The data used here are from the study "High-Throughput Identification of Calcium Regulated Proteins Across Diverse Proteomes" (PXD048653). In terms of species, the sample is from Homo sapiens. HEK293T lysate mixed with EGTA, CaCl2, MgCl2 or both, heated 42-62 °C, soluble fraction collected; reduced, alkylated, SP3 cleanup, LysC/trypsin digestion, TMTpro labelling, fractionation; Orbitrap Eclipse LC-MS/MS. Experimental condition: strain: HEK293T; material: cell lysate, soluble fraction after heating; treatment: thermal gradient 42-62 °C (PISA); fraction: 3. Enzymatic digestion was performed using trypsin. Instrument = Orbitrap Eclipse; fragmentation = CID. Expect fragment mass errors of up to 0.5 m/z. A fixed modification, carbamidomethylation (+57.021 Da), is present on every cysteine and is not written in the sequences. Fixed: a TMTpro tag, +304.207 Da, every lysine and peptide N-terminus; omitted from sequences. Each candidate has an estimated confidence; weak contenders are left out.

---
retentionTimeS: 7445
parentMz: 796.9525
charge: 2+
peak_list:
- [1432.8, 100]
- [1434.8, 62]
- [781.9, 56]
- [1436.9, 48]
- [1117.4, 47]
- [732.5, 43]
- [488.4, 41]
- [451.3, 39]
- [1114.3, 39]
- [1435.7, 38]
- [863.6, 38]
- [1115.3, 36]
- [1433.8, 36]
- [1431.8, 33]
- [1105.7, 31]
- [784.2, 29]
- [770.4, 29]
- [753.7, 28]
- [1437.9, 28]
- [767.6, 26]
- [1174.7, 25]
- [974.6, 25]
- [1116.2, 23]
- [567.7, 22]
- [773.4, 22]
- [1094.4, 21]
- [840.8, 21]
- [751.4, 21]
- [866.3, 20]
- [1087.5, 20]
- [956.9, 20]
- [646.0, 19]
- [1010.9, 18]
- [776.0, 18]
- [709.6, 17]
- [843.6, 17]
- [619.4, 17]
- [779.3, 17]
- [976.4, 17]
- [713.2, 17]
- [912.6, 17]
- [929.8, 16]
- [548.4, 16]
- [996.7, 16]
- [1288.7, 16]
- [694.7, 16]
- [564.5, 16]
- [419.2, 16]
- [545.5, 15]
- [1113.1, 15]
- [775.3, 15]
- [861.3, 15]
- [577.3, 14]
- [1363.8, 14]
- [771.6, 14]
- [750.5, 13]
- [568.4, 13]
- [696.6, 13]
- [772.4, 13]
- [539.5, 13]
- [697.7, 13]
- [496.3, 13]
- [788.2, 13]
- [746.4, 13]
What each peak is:
419.2,b1
488.4,y4
619.4,b3
732.5,b4
788.2,prec-H2O(2+)
863.6,b5
974.6,y8
1105.7,b7
1174.7,y10
Putative peptide: NSIIMLEALER
Confidence: secure
Modifications: only the fixed ones
Elemental formula: C63[13C]7H122N16[15N]2O21S
Calculated mass: 1591.8928 Da
Mass error: -1.5 ppm
Share of listed intensity explained: 16%
Cleavages seen: 5 of 10
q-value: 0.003
Precursor neutral mass: 1591.890 Da
Specificity: one end was not made by the enzyme
Stretches of unproven order: S2-I3, L6-E7, A8-R11